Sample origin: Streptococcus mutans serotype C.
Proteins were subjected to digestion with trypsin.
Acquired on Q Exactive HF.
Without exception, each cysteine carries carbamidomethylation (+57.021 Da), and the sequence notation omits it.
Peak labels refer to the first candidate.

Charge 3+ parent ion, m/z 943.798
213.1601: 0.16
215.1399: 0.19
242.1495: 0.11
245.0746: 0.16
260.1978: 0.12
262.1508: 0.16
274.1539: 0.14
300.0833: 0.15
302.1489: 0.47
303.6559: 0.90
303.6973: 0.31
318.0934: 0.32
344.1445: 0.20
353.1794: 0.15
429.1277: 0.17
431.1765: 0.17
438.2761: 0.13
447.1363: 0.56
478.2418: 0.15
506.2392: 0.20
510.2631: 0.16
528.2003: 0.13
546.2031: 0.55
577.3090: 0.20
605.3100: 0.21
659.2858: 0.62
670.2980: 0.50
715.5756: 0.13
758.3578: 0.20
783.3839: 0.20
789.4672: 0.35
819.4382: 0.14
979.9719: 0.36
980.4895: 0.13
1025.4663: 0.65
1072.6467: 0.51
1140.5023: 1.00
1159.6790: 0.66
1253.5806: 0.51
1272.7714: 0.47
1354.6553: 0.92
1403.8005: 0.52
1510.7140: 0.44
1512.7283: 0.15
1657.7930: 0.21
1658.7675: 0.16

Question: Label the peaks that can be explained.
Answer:
262.15,y(2) +SR
510.26,y(4) +TF
670.30,y(5) +C
783.38,y(6) +I
1025.47,y(8) +NQ
1140.50,y(9) +D
1253.58,y(10) +I
1354.66,y(11) +T
1510.71,y(13) +GV
1657.79,y(14) +F
979.97,y(17)++ +PGF
318.09,b(3) +DSD
447.14,b(4) +E
546.20,b(5) +V
659.29,b(6) +L
758.36,b(7) +V
300.08,b(3)-H2O
429.13,b(4)-H2O
528.20,b(5)-H2O
213.16,internal VL
215.14,internal TI
242.15,internal QI
245.07,internal DE
302.15,internal PGF
344.14,internal DEV
431.18,internal SDEV
506.24,internal PGFFG
605.31,internal PGFFGV

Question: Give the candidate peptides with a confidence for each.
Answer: DSDEVLVIPGFFGVTIDNQICTFSR (prob. 0.99)

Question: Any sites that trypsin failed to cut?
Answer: Zero.

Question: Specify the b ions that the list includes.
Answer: b3, b4, b5, b6 and b7.